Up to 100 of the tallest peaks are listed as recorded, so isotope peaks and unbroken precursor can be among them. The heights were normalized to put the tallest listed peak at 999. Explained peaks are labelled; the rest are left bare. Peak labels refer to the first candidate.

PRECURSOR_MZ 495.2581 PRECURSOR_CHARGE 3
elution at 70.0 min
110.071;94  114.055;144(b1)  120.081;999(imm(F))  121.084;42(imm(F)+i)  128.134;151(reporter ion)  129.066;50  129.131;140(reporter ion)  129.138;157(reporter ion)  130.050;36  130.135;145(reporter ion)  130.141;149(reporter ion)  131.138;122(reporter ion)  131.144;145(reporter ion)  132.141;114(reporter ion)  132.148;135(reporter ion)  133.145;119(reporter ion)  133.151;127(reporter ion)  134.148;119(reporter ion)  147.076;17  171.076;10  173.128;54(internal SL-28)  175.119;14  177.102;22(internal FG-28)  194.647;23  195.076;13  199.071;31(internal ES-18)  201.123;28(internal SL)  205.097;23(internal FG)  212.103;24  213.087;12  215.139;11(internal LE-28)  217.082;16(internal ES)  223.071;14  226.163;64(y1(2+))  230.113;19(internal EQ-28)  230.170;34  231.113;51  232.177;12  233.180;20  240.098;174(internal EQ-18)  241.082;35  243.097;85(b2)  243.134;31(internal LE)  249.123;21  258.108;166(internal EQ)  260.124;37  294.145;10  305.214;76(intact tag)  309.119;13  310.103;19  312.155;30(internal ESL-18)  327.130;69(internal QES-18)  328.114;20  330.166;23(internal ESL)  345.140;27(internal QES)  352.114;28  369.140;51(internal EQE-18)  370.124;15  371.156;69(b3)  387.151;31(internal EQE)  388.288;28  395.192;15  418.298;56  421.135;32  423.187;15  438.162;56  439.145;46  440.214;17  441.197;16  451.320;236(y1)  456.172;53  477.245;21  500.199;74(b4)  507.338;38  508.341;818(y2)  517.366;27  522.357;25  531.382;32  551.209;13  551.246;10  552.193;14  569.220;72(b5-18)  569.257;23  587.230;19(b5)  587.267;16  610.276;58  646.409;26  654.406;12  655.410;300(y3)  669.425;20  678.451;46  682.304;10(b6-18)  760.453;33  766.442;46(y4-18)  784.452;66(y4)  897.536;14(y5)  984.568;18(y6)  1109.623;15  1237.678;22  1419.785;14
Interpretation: [Acetyl]-AEQESLEFGK[TMTpro] (confident)
Modifications: acetylation on the N-terminus and a TMTpro tag on K10; Elemental formula: C59[13C]7H103N13[15N]2O23; Calculated mass: 1482.7527 Da; Mass error: -0.1 ppm; Bonds covered: 9 of 9; Protein's organism: Rattus norvegicus; Neutral mass: 1482.752 Da; Order taken from the database: none

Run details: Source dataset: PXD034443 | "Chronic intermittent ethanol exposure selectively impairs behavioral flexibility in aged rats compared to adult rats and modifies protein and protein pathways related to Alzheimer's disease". Sample origin: Rattus norvegicus. Sample conditions: material: hippocampus; time: aged (70 weeks old at start); tmt mix: ethanol gavage and water gavage rats; fraction: 8. Proteolysis was carried out with trypsin. The spectra were recorded on Q Exactive HF.